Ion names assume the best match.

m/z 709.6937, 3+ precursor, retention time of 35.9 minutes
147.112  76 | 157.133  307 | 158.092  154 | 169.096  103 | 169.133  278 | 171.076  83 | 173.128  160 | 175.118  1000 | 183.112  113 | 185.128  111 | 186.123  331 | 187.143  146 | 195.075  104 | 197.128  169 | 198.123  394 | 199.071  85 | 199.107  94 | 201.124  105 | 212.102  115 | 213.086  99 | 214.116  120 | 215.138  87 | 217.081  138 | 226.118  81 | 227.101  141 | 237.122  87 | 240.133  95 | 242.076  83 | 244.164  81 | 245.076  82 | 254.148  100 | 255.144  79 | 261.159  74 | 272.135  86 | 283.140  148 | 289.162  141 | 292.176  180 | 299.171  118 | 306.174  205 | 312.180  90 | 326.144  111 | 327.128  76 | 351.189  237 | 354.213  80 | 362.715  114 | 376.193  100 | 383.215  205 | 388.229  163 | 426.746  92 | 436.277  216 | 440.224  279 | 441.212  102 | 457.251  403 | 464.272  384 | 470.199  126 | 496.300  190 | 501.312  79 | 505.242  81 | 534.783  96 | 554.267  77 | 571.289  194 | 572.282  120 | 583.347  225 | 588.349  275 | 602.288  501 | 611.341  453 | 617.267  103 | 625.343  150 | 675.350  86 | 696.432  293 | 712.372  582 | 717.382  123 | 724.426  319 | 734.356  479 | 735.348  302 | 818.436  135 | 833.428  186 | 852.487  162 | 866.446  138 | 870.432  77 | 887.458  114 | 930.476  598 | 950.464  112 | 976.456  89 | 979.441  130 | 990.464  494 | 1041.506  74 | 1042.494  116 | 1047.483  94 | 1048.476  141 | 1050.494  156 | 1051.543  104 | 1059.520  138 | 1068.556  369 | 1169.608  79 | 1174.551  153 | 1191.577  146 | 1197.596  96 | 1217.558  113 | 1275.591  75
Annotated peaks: y1 at 175.118; y4 at 457.251; y5 at 571.289; y6 at 734.356; y7 at 833.428; y8 at 930.476; y9 at 1059.520; y10 at 1174.551; y11 at 1275.591; b3 at 351.189; b4 at 464.272; b5 at 611.341; b5++ at 306.174; b6 at 724.426; b6++ at 362.715; b7 at 852.487; b7++ at 426.746; b9 at 1068.556; b9++ at 534.783; b10 at 1197.596; y1-NH3 at 158.092; y4-NH3 at 440.224; y5-NH3 at 554.267; y9-NH3 at 1042.494; b9-NH3 at 1051.543; a4 at 436.277; a5 at 583.347; a6 at 696.432; a10 at 1169.608; internal-PGQ at 283.140
Ranking:
- RGHLFLQTDQ[+0.9840]PVYNPGQR | very high
Elemental formula: C94H143N29O28; Calculated mass: 2126.0657 Da; Mass error: -3.0 ppm; Matched intensity: 42%; Species: Vicugna pacos; Neutral mass: 2126.059 Da; Residues whose order the peaks leave open: R1-H3, P15-Q17

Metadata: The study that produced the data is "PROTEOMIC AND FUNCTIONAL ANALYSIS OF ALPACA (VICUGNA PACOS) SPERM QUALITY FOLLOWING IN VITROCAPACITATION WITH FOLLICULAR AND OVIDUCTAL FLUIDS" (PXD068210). The sample was obtained from Vicugna pacos. Fluids centrifuged and filtered; 20 µg protein run into 10% SDS-PAGE, Coomassie stained, lane excised, reduced, alkylated, trypsin in-gel digested, Zip-Tip C18 desalted; nanoLC (EASY-nLC 1000) on Q Exactive, data-dependent MS/MS. Conditions of this sample: material: follicular fluid; time: preovulatory (7-9 mm follicles). The peptides come from proteins digested with trypsin. Fragmentation was carried out by HCD, with Q Exactive as the instrument.